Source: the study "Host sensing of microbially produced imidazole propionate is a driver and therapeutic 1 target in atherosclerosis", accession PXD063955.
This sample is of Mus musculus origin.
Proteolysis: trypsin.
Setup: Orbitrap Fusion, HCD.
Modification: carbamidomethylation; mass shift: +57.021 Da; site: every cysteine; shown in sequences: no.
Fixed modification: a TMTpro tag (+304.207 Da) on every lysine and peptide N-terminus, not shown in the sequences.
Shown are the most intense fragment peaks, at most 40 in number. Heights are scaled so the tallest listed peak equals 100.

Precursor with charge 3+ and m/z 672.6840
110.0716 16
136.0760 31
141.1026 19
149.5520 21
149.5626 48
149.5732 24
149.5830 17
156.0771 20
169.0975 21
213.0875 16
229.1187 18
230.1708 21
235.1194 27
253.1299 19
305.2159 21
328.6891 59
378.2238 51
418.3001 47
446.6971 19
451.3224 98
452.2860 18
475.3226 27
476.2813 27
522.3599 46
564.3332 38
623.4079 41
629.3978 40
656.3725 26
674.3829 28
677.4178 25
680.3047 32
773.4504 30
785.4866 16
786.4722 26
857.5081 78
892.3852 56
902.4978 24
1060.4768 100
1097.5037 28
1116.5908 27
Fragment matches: 680.3047 = y6, 892.3852 = y8, 446.6971 = y8++, 1060.4768 = y10, 418.3001 = b1, 475.3226 = b2, 629.3978 = b4, 857.5081 = b6, 305.2159 = whole tag
Hits: {"IGPGIDVPAPDMSTGER": "90%"}
Chemical formula: C80[13C]7H143N21[15N]2O29S
Share of listed intensity explained: 31%
Bond coverage: 7 of 16
Precursor neutral mass: 2015.030 Da
Specificity: one end was not made by the enzyme
Residues whose order the peaks leave open: P3-G4, I5-D6, P8-A9, P10-D11, M12-R17